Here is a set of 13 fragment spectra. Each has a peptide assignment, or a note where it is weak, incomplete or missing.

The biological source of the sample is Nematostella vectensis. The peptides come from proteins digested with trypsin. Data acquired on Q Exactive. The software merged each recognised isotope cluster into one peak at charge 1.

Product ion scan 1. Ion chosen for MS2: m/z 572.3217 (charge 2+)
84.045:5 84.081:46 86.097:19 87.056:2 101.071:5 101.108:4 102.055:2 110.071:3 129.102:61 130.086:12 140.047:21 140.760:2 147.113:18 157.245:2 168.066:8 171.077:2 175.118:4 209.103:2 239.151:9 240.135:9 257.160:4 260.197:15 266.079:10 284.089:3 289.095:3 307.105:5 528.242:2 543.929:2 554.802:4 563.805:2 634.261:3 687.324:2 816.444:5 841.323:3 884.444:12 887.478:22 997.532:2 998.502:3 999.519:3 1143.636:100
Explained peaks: y1+ +K = 147.11; y2+ +I = 260.20; y8+ = 816.44; y9+ +A = 887.48; b2+ +KQ = 257.16; b9+ = 884.44; b10+ +I = 997.53; y1-H2O+ = 129.10; y1-NH3+ = 130.09; y10-NH3+ = 998.50; b2-H2O+ = 239.15; b2-NH3+ = 240.14; a1+ = 101.11; precursor-NH3++ = 563.81; precursor+ = 1143.64; Imm-E-H2O = 84.05; Imm-K-NH3 = 84.08; Imm-L/I = 86.10; Imm-Q = 101.07; Imm-E = 102.06
Top candidate: KQAGPSSVEIK, highly likely
Calculated mass: 1142.6295 Da | Mass error: -0.6 ppm | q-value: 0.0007 | Protein match: Protein disulfide-isomerase (NEMVEDRAFT_v1g218982, A7SXD7) | Protein's organism: Nematostella vectensis | Order taken from the database: K1-Q2, G4-E9

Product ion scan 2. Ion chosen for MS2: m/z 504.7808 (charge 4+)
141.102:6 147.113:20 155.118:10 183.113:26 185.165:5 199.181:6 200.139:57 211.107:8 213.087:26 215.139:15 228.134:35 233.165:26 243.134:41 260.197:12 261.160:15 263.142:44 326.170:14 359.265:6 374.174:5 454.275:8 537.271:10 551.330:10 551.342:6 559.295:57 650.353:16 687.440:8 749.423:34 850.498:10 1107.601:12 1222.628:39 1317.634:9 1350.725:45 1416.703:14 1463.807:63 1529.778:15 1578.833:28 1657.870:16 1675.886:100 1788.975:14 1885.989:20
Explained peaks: y1+ +K = 147.11; y2+ +L = 260.20; y3+ +V = 359.27; y6+ +KAE = 687.44; y7+ +Y = 850.50; y9+ +EQ = 1107.60; y10+ +D = 1222.63; y11+ +K = 1350.73; y12+ +I = 1463.81; y13+ +D = 1578.83; y14+ +P = 1675.89; y14+++ = 559.30; y15+ +L = 1788.98; b2+ +IN = 228.13; y16-NH3+ = 1885.99; b2-NH3+ = 211.11; a2+ = 200.14; int. PD = 213.09; int. LPD = 326.17
Top candidate: INLPDIKDEQYKAEVLK, almost certain
Calculated mass: 2015.0939 Da | Mass error: +0.1 ppm | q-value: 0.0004 | Protein match: Formimidoyltransferase-cyclodeaminase (NEMVEDRAFT_v1g162049, A7RRV9) | Protein's organism: Nematostella vectensis | Order taken from the database: I1-N2, E9-Q10, K12-E14

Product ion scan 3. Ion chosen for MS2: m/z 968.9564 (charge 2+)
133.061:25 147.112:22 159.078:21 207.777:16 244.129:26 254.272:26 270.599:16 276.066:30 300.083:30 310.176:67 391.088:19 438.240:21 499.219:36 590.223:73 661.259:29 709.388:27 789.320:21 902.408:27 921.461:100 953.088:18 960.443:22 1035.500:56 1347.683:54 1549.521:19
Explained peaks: y1+ +K = 147.11; y2+ +Y = 310.18; y6+ = 709.39; y8+ +PD = 921.46; y9+ +N = 1035.50; y12+ +AQI = 1347.68; b2+ +DC[Carbamidomethyl] = 276.07; b3+ +D = 391.09; b5+ +KA = 590.22; b6+ +A = 661.26; b7+ +Q = 789.32; b8+ +I = 902.41; precursor-NH3++ = 960.44; int. SA = 159.08; int. DK = 244.13
Top candidate: DC[Carbamidomethyl]DKAAQINPDSAQIYK, almost certain
Calculated mass: 1935.8996 Da | Mass error: -0.7 ppm | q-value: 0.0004 | Protein match: Hsp70-interacting protein N-terminal domain-containing protein (NEMVEDRAFT_v1g79755, A7RFM8) | Protein's organism: Nematostella vectensis | Order taken from the database: D1-C2, K4-A5, P10-D11, S12-I15

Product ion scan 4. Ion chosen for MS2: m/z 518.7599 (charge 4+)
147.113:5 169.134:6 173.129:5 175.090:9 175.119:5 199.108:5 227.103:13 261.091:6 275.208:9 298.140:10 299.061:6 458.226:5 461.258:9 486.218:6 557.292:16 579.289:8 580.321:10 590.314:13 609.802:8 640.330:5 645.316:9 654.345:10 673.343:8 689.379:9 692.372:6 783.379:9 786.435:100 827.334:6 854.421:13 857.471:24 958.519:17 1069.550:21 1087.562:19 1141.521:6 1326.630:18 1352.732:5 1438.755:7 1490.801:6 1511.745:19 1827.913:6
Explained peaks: y1+ +K = 147.11; y2+ +K = 275.21; y5+ +EGE = 590.31; y6+ +V = 689.38; y7+ +P = 786.44; y8+ +A = 857.47; y9+ +T = 958.52; y10+ +E = 1087.56; y11++ +M = 609.80; y12++ +A = 645.32; b5+ = 557.29; b6+ +P = 654.35; b8+ +EA = 854.42; y10-H2O+ = 1069.55; int. EP-CO = 199.11; int. EP = 227.10; int. ME = 261.09; int. AEP = 298.14; int. KEAE = 458.23; int. PVEGEK = 640.33
Top candidate: VKEAEPEAMETAPVEGEKK, almost certain
Calculated mass: 2071.0143 Da | Mass error: -1.9 ppm | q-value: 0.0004 | Protein match: Uncharacterized protein (NEMVEDRAFT_v1g233881, A7RFJ9) | Protein's organism: Nematostella vectensis | Order taken from the database: V1-E5, E15-E17

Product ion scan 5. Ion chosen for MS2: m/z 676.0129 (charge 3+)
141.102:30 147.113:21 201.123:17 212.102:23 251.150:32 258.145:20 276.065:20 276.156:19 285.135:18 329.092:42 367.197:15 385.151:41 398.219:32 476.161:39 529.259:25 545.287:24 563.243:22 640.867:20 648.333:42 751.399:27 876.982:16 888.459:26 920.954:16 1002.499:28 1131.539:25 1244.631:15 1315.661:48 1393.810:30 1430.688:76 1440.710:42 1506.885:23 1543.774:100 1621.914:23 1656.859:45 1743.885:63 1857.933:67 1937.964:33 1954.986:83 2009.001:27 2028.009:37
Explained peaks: y1+ +K = 147.11; y2+ +E = 276.16; y6+ = 751.40; y7+ +H = 888.46; y8+ +N = 1002.50; y9+ +E = 1131.54; y10+ +L = 1244.63; y11+ +A = 1315.66; y12+ +D = 1430.69; y13+ +L = 1543.77; y14+ +L = 1656.86; y15+ +S = 1743.89; y16+ +N = 1857.93; y17+ +P = 1954.99; y2-H2O+ = 258.15; y6-H2O++ = 367.20; y16-NH3++ = 920.95; y17-NH3+ = 1937.96; a2+ = 141.10; int. SL = 201.12; int. PN = 212.10
Top candidate: APNSLLDALENHYQALEK, almost certain
Calculated mass: 2025.0167 Da | Mass error: +0.1 ppm | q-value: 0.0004 | Protein match: ENTH domain-containing protein (NEMVEDRAFT_v1g129323, A7SS13) | Protein's organism: Nematostella vectensis | Order taken from the database: Y13-L16

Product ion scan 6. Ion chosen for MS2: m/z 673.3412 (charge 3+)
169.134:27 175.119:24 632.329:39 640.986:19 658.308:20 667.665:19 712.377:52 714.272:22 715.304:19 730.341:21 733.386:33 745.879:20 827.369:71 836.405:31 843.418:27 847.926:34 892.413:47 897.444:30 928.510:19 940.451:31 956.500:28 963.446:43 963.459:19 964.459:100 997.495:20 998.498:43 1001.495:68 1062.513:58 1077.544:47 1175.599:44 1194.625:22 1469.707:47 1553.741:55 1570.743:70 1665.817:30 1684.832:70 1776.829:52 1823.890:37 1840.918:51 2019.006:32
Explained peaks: y1+ +R = 175.12; y5+ = 658.31; y7+ +SF = 892.41; y8+ +A = 963.45; y9+ +V = 1062.51; y10+ +I = 1175.60; y15+ = 1776.83; b6+ = 712.38; b7+ +M = 843.42; b8+ +I = 956.50; a8+ = 928.51; precursor-NH3+++ = 667.67
Top candidate: KIGFEHMIVASFNHMTR, almost certain
Calculated mass: 2017.0026 Da | Mass error: -0.4 ppm | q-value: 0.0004 | Protein match: Uncharacterized protein (NEMVEDRAFT_v1g246312, A7SN52) | Protein's organism: Nematostella vectensis | Order taken from the database: K1-I2, G3-H6, S11-F12, N13-T16

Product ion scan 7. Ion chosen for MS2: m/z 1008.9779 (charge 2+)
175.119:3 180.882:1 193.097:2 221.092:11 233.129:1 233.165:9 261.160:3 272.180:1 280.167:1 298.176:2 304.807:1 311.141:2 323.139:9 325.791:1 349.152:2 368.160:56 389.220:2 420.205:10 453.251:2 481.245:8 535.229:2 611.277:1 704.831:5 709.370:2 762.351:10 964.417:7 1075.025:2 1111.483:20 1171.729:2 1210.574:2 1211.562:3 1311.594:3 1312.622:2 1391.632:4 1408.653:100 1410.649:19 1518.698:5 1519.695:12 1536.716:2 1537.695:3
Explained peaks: y1+ +R = 175.12; y3+ +NM = 420.21; y4+ +D = 535.23; y6+ +VQ = 762.35; y8+ +SD = 964.42; y9+ +F = 1111.48; y11+ +TV = 1311.59; y12+ +P = 1408.65; y12++ = 704.83; y13+ +Q = 1536.72; b2+ +GY = 221.09; b3+ +F = 368.16; b4+ +I = 481.25; y12-NH3+ = 1391.63; y13-H2O+ = 1518.70; y13-NH3+ = 1519.70; a2+ = 193.10; a4+ = 453.25; int. FI-CO = 233.17; int. FI = 261.16; int. PTV-H2O = 280.17; int. PTV = 298.18; int. YF = 311.14; int. FIQ = 389.22
Top candidate: GYFIQPTVFSDVQDNMR, almost certain
Calculated mass: 2015.9411 Da | Mass error: +0.1 ppm | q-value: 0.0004 | Protein match: Aldehyde dehydrogenase domain-containing protein (NEMVEDRAFT_v1g179476, A7RLS5) | Protein's organism: Nematostella vectensis | Order taken from the database: G1-Y2, T7-V8, S10-D11, V12-Q13, N15-M16

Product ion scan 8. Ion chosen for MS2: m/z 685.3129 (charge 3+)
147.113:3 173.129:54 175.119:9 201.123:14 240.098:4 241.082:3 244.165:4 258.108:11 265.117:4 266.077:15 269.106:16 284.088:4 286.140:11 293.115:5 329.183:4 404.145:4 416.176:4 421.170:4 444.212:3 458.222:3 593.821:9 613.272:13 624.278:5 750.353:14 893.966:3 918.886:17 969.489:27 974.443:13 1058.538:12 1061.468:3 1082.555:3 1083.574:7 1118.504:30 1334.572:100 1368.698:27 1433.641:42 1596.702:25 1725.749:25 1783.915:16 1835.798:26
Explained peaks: y1+ +R = 175.12; y6+ = 750.35; y7++ +H = 444.21; y8+ +S = 974.44; y9+ +S = 1061.47; y10+ +G = 1118.50; y11++ +E = 624.28; y12+ +S = 1334.57; y13+ +V = 1433.64; y14+ +Y = 1596.70; y15+ +E = 1725.75; b2+ +SL = 201.12; b3+ +Q = 329.18; b4+ +E = 458.22; y16-H2O+ = 1835.80; y16-NH3++ = 918.89; a2+ = 173.13; int. QE-H2O = 240.10; int. QE = 258.11; int. EY-CO = 265.12; int. EY = 293.12; int. QEY = 421.17
Top candidate: SLQEYVSEGSSHNC[Carbamidomethyl]TLSR, almost certain
Calculated mass: 2052.9171 Da | Mass error: -0.1 ppm | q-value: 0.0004 | Protein match: Tetratricopeptide repeat protein 38 (NEMVEDRAFT_v1g157950, A7RFK6) | Protein's organism: Nematostella vectensis | Order taken from the database: S1-L2, N13-S17

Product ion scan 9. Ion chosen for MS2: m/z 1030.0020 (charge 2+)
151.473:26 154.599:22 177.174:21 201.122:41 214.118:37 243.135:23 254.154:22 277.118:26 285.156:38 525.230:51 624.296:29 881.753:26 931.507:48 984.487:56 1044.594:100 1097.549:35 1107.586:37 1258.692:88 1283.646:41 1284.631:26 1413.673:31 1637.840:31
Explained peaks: y8+ = 984.49; y9+ +I = 1097.55; y11+ +DA = 1283.65; b2+ +TV = 201.12
Top candidate: TVFEADIDAIAELADFYR, about even

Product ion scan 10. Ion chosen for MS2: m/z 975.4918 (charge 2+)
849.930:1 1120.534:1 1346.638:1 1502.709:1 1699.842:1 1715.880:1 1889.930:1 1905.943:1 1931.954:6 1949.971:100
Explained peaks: y9+ = 1120.53; y15+ = 1715.88; y11-NH3+ = 1346.64; y13-NH3+ = 1502.71; y15-NH3++ = 849.93; precursor+ = 1949.97
Top candidate: AYPVGVSRPFTYGHWGR, about even

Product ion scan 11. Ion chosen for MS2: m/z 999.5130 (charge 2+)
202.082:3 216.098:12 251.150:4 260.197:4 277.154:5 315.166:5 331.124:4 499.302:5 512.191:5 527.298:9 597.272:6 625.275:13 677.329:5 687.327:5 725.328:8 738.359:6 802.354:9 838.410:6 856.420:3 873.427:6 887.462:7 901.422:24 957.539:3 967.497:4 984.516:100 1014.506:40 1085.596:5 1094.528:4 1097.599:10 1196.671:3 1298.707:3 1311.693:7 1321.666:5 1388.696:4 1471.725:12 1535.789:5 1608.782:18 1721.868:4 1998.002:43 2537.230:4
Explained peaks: y2+ +LK = 260.20; y5+ +C[Carbamidomethyl]EQ = 677.33; y7+ +PL = 887.46; y8+ +P = 984.52; y9+ +I = 1097.60; y10+ +V = 1196.67; y11+ +D = 1311.69; y12+ +C[Carbamidomethyl] = 1471.73; y13+ +H = 1608.78; y14+ +L = 1721.87; b2+ +YL = 277.15; b4+ +LH = 527.30; b5+ +C[Carbamidomethyl] = 687.33; b6+ +D = 802.35; b7+ +V = 901.42; b8+ +I = 1014.51; y8-NH3+ = 967.50; a4+ = 499.30; a7+ = 873.43; precursor+ = 1998.00; int. LH = 251.15; int. HC[Carbamidomethyl]DV = 512.19; int. PPLC[Carbamidomethyl]E = 597.27; int. PPLC[Carbamidomethyl]EQ = 725.33
Top candidate: YLLHC[Carbamidomethyl]DVIPPLC[Carbamidomethyl]EQLK, almost certain
Calculated mass: 1997.0114 Da | Mass error: +0.0 ppm | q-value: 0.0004 | Protein match: Importin subunit alpha (NEMVEDRAFT_v1g195115, A7T055) | Protein's organism: Nematostella vectensis | Order taken from the database: Y1-L2, P10-L11, C12-Q14, L15-K16

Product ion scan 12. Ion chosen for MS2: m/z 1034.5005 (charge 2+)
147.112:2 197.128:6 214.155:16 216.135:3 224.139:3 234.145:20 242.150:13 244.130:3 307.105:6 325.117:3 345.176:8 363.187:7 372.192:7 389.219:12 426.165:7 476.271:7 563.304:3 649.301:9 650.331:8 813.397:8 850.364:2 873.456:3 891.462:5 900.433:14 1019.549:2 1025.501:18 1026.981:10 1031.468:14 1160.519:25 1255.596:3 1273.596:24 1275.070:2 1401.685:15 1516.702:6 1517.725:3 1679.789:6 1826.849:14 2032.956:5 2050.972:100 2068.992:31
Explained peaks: y1+ +K = 147.11; y2+ +S = 234.15; y16+ = 1679.79; y17+ +F = 1826.85; b2+ +QL = 242.15; b3+ +F = 389.22; y2-H2O+ = 216.14; b2-H2O+ = 224.14; b3-NH3+ = 372.19; a2+ = 214.16; precursor-H2O++ = 1025.50; int. GVS = 244.13
Top candidate: QLFVEFEGEQGIDEGGVSK, about even

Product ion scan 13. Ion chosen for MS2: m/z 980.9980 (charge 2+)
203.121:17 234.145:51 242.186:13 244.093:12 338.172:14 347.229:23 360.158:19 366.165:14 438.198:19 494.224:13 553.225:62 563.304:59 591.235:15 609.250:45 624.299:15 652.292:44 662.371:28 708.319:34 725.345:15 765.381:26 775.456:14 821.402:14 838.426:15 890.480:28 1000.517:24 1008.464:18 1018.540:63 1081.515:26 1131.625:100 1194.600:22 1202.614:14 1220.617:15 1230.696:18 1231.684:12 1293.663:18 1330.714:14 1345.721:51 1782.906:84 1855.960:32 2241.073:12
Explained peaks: y2+ +SK = 234.15; y3+ +I = 347.23; y5+ +TD = 563.30
Top candidate: LDSLNMAVAGFAAHTDISK, about even